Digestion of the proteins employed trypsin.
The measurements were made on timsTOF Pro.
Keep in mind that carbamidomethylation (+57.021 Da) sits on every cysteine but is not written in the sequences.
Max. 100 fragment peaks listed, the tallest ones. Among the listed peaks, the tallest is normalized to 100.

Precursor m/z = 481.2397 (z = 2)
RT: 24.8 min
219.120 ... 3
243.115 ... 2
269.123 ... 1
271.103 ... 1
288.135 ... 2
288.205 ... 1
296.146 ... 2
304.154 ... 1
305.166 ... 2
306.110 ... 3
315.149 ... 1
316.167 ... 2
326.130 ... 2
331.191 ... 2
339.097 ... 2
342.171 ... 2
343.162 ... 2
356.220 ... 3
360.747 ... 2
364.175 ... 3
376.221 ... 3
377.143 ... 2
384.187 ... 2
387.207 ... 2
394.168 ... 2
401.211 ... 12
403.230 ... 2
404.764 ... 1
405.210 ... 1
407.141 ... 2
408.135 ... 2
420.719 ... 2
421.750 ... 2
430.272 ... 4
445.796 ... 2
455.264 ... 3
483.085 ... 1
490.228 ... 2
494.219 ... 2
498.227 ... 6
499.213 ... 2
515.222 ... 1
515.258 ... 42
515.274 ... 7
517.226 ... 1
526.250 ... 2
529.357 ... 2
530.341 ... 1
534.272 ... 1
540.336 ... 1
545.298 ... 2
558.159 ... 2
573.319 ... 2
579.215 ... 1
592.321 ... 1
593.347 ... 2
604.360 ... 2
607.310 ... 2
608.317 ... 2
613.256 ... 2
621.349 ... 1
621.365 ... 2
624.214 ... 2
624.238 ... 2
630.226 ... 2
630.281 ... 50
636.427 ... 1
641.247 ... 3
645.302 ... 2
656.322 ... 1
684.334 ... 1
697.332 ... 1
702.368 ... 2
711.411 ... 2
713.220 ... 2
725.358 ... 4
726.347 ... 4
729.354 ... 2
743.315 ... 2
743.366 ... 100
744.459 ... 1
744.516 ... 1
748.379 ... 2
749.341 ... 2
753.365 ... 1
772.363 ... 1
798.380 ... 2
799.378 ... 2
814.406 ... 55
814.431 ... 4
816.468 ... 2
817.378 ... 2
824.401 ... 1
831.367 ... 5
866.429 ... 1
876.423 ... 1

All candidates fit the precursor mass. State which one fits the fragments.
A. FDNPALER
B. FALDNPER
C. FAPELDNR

B fits best.

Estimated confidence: near certain, 99%
Labelled peaks: 401.21 y3, 515.26 y4, 630.28 y5, 743.37 y6, 814.41 y7, 384.19 y3-NH3, 498.23 y4-NH3, 613.26 y5-NH3, 725.36 y6-H2O, 726.35 y6-NH3, 343.16 int LDN